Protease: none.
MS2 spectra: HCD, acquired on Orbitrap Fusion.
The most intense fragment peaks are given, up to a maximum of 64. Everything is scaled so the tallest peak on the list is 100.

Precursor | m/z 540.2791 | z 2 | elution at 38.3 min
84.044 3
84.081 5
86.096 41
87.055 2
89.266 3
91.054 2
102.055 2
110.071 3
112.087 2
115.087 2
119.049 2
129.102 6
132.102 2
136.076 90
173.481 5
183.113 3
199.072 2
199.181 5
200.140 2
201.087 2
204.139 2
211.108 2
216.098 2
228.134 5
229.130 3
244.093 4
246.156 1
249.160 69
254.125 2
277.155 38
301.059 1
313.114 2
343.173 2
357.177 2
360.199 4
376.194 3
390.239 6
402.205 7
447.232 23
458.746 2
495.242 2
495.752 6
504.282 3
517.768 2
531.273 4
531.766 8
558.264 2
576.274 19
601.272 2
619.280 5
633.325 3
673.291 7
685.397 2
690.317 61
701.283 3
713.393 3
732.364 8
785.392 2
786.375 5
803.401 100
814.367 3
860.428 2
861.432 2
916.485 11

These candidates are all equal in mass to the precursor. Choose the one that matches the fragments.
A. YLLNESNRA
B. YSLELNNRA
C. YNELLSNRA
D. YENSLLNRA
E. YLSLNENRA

The peptide is YLLNESNRA (A).

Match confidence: secure
Peaks accounted for: 803.401 [y7], 136.076 [imm Y], 249.160 [a2], 690.317 [y6], 86.096 [imm L/I], 277.155 [b2], 447.232 [y4], 576.274 [y5], 916.485 [y8], 531.766 [precursor-NH3++], 673.291 [y6-NH3], 402.205 [y7++], 390.239 [b3], 495.752 [b8++], 786.375 [y7-NH3], 228.134 [LN internal], 360.199 [y3], 244.093 [NE internal], 531.273 [precursor-H2O++], 229.130 [y2-NH3], 633.325 [b5], 84.044 [imm E-H2O], 504.282 [b4], 112.087 [imm R-NH3], 785.392 [y7-H2O], 343.173 [y3-NH3], 558.264 [y5-H2O], 102.055 [imm E], 200.140 [LN-CO internal], 458.746 [y8++], 357.177 [LNE internal], 87.055 [imm N], 216.098 [NE-CO internal], 246.156 [y2]